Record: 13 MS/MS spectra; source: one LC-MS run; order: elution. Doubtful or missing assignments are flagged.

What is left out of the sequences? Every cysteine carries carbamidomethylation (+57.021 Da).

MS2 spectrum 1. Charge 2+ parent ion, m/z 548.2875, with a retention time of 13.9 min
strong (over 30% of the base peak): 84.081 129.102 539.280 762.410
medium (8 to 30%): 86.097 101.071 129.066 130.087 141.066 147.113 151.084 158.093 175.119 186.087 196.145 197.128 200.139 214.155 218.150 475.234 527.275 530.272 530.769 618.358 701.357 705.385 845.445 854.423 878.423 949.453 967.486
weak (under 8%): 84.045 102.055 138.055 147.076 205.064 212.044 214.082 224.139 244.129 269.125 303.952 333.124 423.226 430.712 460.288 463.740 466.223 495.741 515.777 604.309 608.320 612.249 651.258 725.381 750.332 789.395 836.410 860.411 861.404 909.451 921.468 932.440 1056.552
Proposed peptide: QLEEEVKAK with a sodium ion in place of a proton (+21.982 Da); the site is not settled 0.90
Ion assignments: 539.280 = p-18^2+; 129.102 = y1-18; 84.081 = Imm-K-17; 147.113 = y1; 854.423 = y7; 214.155 = a2; 218.150 = y2; 130.087 = y1-17; 86.097 = Imm-L/I; 475.234 = b8^2+; 878.423 = b7; 949.453 = b8; 200.139 = y2-18; 101.071 = a1; 102.055 = Imm-E; 224.139 = b2-18; 836.410 = y7-18; 725.381 = y6; 84.045 = Imm-E-18; 921.468 = a8; 861.404 = b7-17; 430.712 = b7-18^2+; 750.332 = b6; 932.440 = b8-17; 860.411 = b7-18; 651.258 = b5

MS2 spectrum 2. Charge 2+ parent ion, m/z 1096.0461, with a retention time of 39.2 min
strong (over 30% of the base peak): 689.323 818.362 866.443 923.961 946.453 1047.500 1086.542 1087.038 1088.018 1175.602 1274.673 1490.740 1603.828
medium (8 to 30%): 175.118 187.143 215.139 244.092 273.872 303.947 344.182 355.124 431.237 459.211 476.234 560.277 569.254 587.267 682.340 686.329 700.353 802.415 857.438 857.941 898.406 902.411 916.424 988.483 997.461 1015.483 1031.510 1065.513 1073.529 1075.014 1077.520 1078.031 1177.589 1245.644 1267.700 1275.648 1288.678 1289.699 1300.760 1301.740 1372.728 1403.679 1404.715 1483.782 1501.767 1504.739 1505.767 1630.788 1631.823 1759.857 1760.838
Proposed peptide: TLEDQLSEVKTKEEEQQR with an M+1 precursor 0.90
Share of listed intensity explained: 72%
Ion assignments: 1047.500 = y8; 1087.038 = p-17^2+; 1175.602 = y9; 1490.740 = y12; 866.443 = y14^2+; 1086.542 = p-18^2+; 818.362 = y6; 689.323 = y5; 923.961 = y15^2+; 1274.673 = y10; 1603.828 = y13; 946.453 = y7; 431.237 = y3; 560.277 = y4; 175.118 = y1; 857.941 = y14-17^2+; 988.483 = y16^2+; 700.353 = b6; 1372.728 = b12; 215.139 = b2; 587.267 = b5; 187.143 = a2; 1759.857 = b15; 569.254 = b5-18; 916.424 = b8; 344.182 = b3; 1015.483 = b9; 802.415 = y13^2+; 1501.767 = b13; 857.438 = y14-18^2+; 244.092 = int. DQ; 682.340 = b6-18; 898.406 = b8-18; 1630.788 = b14; 1483.782 = b13-18; 459.211 = b4

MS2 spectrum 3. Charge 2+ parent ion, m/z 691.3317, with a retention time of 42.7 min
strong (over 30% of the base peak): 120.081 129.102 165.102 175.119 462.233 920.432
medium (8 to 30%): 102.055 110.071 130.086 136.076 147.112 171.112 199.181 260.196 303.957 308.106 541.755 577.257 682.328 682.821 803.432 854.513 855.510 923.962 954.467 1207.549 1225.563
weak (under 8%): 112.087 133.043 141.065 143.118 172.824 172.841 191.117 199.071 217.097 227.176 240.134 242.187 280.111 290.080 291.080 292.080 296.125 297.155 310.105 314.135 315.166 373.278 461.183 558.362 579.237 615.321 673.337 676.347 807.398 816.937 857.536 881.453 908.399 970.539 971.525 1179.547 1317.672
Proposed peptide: VAEQELLDASER + a sodium ion in place of a proton (+21.982 Da) (site open) 0.90
Ion assignments: 462.233 = y4; 920.432 = b8; 175.119 = y1; 954.467 = y8; 1207.549 = b11; 682.821 = p-17^2+; 682.328 = p-18^2+; 171.112 = b2; 102.055 = Imm-E; 577.257 = y5; 541.755 = y9^2+; 803.432 = y7; 1179.547 = a11; 143.118 = a2; 112.087 = Imm-R-17; 579.237 = b5

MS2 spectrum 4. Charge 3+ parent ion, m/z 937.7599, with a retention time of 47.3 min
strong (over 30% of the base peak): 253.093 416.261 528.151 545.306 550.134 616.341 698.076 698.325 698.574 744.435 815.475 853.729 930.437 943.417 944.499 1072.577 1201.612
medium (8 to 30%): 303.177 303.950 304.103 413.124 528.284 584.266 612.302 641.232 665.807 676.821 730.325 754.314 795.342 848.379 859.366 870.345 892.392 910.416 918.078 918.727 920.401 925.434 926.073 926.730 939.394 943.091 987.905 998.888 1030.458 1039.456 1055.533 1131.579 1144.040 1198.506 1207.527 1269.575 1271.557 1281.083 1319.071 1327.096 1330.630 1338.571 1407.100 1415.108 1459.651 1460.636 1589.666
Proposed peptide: HDCDLLREQYEEEQEAKAELQR plus a sodium ion in place of a proton (+21.982 Da), site not determined 0.90
Ion assignments: 616.341 = y5; 815.475 = y7; 853.729 = y20^3+; 253.093 = b2; 416.261 = y3; 744.435 = y6; 528.151 = b4; 1072.577 = y9; 944.499 = y8; 545.306 = y4; 910.416 = b7; 1459.651 = b11; 641.232 = b5; 892.392 = b7-18; 303.177 = y2; 1039.456 = b8; 1319.071 = b21^2+; 754.314 = b6; 676.821 = y11^2+; 730.325 = b11^2+; 1055.533 = y9-17; 528.284 = y4-17; 998.888 = b15^2+; 1198.506 = b19^2+; 870.345 = b13^2+; 413.124 = b3; 665.807 = b10^2+; 1271.557 = y20-17^2+; 584.266 = b9^2+; 612.302 = y10^2+

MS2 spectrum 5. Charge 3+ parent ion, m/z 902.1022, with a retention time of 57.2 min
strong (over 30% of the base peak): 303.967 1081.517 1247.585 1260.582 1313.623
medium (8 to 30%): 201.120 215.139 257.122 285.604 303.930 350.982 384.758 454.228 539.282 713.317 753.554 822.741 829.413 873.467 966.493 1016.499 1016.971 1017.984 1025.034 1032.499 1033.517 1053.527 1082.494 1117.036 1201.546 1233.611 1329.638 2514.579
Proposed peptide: AITDAAMMAEELKKEQDTSAH(ox)LER 0.35
Ion assignments: 1247.585 = b12; 1260.582 = y22^2+; 1081.517 = y18^2+; 829.413 = y7; 1329.638 = y11; 1117.036 = y19^2+; 1032.499 = b19^2+; 1201.546 = y10; 454.228 = b5-18

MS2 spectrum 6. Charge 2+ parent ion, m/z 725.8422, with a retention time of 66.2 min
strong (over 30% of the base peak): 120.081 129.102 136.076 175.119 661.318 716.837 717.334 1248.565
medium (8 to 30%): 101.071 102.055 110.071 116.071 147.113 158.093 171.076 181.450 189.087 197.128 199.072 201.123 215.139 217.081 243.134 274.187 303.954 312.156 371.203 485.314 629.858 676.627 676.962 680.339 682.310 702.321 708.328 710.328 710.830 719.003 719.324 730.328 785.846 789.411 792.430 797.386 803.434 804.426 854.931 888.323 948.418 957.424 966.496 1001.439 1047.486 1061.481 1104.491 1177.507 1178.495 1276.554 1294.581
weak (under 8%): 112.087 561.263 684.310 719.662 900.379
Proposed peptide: unknown

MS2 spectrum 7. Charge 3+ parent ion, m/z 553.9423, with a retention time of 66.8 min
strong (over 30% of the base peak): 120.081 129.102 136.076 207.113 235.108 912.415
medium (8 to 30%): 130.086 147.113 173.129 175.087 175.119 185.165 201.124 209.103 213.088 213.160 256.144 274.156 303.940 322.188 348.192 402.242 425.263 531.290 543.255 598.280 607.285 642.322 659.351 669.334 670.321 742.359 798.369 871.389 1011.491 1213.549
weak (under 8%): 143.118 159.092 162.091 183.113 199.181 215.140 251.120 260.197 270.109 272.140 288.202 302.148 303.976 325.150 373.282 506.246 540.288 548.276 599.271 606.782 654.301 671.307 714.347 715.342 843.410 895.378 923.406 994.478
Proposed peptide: EPQNELFEAQGQLR with an M+1 precursor 0.25; or TPNTSPAELKDMVEK 0.10
Ion assignments (best match): 120.081 = Imm-F; 175.119 = y1; 531.290 = y9^2+; 288.202 = y2

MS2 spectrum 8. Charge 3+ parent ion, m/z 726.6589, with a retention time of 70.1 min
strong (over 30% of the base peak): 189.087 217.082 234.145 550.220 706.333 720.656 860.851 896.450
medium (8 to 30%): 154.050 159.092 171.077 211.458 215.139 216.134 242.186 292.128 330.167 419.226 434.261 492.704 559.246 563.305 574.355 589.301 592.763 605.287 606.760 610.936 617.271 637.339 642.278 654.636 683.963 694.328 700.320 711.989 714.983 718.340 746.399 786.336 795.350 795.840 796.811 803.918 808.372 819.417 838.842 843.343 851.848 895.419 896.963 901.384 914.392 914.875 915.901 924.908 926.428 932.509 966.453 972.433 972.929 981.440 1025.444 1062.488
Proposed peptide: SELKMEIDDLASNMETVSK plus a calcium ion in place of two protons (+37.947 Da), site not determined 0.90
Ion assignments: 217.082 = b2; 860.851 = y15^2+; 189.087 = a2; 234.145 = y2; 550.220 = b9^2+; 720.656 = p-18^3+; 851.848 = y15-18^2+; 242.186 = int. LK; 924.908 = y16^2+; 895.419 = y8; 981.440 = y17^2+; 966.453 = y9; 642.278 = b11^2+; 915.901 = y16-18^2+; 654.636 = y17^3+; 972.929 = b17^2+; 434.261 = y4; 718.340 = b6; 795.350 = y14^2+; 606.760 = b10^2+; 492.704 = b8^2+; 914.392 = b16-18^2+; 700.320 = b6-18; 914.875 = b16-17^2+; 216.134 = y2-18; 589.301 = b5; 330.167 = b3; 972.433 = y17-18^2+; 786.336 = y14-18^2+; 563.305 = y5; 808.372 = y7

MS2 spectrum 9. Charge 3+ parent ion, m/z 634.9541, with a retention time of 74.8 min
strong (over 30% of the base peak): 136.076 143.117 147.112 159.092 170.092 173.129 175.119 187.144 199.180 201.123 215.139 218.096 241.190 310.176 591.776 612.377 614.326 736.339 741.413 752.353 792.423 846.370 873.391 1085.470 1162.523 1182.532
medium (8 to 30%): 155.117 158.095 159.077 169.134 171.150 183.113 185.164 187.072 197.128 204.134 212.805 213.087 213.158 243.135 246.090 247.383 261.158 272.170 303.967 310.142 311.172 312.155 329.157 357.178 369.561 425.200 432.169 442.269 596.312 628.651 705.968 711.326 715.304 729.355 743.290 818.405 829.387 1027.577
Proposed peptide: NMWAAFPPDVGGNVDYK, carrying a sodium ion in place of a proton (+21.982 Da) at an undetermined site 0.90
Ion assignments: 159.092 = Imm-W; 591.776 = y11^2+; 310.176 = y2; 1182.532 = y11; 136.076 = Imm-Y; 147.112 = y1; 218.096 = a2; 736.339 = y14^2+; 1085.470 = y10; 752.353 = y7; 329.157 = int. WAA; 425.200 = y3; 246.090 = b2; 432.169 = b3; 829.387 = y15^2+

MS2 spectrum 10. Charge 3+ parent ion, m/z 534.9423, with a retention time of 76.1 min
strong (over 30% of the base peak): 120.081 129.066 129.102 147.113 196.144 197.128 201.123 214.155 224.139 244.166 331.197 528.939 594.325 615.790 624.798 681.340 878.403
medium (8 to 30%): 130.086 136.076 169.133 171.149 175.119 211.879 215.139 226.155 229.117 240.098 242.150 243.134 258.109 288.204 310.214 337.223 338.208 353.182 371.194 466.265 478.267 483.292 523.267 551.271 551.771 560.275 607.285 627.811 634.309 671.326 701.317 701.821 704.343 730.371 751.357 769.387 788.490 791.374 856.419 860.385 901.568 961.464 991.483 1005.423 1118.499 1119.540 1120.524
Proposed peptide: unidentified

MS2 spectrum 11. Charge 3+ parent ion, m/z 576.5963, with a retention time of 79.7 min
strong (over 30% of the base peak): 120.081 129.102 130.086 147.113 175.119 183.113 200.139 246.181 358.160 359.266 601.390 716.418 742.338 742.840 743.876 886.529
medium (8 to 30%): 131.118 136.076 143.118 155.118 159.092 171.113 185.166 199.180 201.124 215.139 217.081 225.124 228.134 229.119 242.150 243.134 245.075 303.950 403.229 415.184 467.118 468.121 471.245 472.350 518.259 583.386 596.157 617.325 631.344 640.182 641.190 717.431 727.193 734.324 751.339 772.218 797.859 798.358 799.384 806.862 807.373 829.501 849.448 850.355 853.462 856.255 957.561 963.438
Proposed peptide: NLTEEMAGLDEIIVK with an iron(III) ion in place of three protons (+52.911 Da); the site is not settled 0.90
Ion assignments: 200.139 = a2; 716.418 = y6; 147.113 = y1; 129.102 = y1-18; 246.181 = y2; 130.086 = y1-17; 358.160 = int. LDE; 886.529 = y8; 601.390 = y5; 359.266 = y3; 242.150 = int. AGL; 471.245 = int. LDEI; 472.350 = y4; 798.358 = y14-18^2+; 829.501 = y7; 228.134 = b2; 640.182 = b5; 957.561 = y9; 583.386 = y5-18; 807.373 = y14^2+; 415.184 = int. GLDE

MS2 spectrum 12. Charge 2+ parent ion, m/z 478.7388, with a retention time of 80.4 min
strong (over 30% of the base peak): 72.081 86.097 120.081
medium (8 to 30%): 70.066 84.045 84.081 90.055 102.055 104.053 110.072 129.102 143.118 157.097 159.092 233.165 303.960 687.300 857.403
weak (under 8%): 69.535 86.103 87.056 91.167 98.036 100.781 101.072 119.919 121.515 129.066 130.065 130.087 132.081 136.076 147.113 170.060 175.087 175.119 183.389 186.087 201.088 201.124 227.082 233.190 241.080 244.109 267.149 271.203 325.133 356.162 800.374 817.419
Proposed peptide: VGLGFELEA plus a sodium ion in place of a proton (+21.982 Da), site not determined 0.45
Ion assignments: 86.097 = Imm-L/I; 72.081 = Imm-V; 120.081 = Imm-F; 129.102 = a2; 84.045 = Imm-E-18; 102.055 = Imm-E; 857.403 = y8; 687.300 = y6; 157.097 = b2; 90.055 = y1; 241.080 = y2; 800.374 = y7

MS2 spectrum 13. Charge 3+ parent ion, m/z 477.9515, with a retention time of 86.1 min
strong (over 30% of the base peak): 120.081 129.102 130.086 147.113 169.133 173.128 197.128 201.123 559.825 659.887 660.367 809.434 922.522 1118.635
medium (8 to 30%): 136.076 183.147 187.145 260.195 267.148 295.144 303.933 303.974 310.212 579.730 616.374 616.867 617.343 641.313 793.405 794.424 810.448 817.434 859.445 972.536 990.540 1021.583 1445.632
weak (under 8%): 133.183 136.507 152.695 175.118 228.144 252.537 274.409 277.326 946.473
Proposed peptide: ISLPVIGLDELLK plus a sodium ion in place of a proton (+21.982 Da), site not determined 0.90
Ion assignments: 559.825 = y10^2+; 173.128 = a2; 922.522 = y8; 147.113 = y1; 169.133 = int. PV-28; 659.887 = y12^2+; 129.102 = y1-18; 201.123 = b2; 130.086 = y1-17; 197.128 = int. PV; 809.434 = y7; 1118.635 = y10; 1021.583 = y9; 260.195 = y2; 310.212 = int. LPV; 616.374 = y11^2+; 187.145 = y3^2+

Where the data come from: The sample was obtained from Mus musculus. The study examines brain proteome changes in a creatine transporter (Slc6a8) knockout mouse model of creatine transporter deficiency and the effect of intranasal dodecyl creatine ester treatment. Label-free proteomics was done on cortex, hippocampus, cerebellum, brain stem and muscle from wild-type, vehicle-treated knockout and treated knockout mice (8 per group). This run set holds vehicle-treated knockout and wild-type mice. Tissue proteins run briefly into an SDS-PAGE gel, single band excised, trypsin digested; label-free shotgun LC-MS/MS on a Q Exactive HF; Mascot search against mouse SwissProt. Protein digestion was performed with trypsin. The mass spectrometer used was Q Exactive HF, with HCD as the fragmentation method.